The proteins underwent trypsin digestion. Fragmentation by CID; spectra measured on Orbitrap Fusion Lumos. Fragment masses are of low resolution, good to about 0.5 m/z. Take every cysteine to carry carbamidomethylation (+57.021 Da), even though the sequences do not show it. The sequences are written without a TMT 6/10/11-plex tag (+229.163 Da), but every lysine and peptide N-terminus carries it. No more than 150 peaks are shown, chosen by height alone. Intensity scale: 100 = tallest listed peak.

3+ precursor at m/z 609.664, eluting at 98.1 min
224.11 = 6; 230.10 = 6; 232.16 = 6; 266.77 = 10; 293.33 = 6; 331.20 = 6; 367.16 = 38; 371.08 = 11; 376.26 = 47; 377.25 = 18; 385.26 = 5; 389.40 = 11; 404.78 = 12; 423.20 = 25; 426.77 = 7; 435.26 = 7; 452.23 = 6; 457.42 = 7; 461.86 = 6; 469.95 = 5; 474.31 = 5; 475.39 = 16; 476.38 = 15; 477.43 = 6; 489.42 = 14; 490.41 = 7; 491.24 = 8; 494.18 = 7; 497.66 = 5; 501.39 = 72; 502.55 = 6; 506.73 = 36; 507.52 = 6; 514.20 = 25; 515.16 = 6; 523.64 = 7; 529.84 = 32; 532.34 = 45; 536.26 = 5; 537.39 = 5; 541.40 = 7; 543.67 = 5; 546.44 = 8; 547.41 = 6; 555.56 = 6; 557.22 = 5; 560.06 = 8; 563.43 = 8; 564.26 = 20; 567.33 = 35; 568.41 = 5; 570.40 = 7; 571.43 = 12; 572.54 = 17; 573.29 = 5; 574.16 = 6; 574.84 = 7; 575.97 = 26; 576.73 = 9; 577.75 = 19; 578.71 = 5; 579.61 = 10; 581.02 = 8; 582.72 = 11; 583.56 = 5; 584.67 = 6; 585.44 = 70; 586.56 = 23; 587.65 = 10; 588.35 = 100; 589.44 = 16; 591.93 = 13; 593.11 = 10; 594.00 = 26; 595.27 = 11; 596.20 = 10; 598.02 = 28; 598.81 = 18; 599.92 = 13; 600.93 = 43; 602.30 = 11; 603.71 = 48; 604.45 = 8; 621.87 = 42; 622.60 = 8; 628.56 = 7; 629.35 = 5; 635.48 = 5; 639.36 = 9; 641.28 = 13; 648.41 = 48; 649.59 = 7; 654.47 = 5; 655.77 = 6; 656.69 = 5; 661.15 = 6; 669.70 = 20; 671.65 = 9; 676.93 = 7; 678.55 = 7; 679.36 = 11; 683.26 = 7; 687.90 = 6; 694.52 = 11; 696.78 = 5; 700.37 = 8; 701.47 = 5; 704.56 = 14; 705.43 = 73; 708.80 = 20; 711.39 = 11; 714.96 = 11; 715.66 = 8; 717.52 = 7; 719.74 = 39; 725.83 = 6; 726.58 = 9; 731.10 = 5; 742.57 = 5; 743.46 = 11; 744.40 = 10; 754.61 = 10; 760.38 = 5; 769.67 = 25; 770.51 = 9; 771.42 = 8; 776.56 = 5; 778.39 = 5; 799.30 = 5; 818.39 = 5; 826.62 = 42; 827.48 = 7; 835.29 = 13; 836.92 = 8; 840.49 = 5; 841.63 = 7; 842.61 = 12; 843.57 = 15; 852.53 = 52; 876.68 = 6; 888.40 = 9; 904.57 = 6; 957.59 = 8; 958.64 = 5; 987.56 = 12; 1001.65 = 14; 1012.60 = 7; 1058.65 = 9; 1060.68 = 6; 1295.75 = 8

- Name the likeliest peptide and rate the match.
  GGLQPSGPPQFPPYR (almost certain)

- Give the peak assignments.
  501.39 is y8++ | 585.44 is b4 | 603.71 is precursor-H2O+++ | 648.41 is b11++ | 532.34 is y4 | 621.87 is y11++ | 826.62 is b7 | 529.84 is y9++ | 769.67 is b6 | 586.56 is b4 isotope | 1001.65 is y8 | 679.36 is y5 | 266.77 is y4++ | 770.51 is b6 isotope | 1058.65 is y9 | 1295.75 is b11 | 457.42 is b3 | 827.48 is b7 isotope | 435.26 is y3 | 904.57 is y7 | 742.57 is y13++

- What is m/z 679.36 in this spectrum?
  The annotation at m/z 679.36 is y5, which stands for the last 5 residues (FPPYR), charge 1+.

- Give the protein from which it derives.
  Protein PRRC2A (PRRC2A, P48634), residues 233 to 247.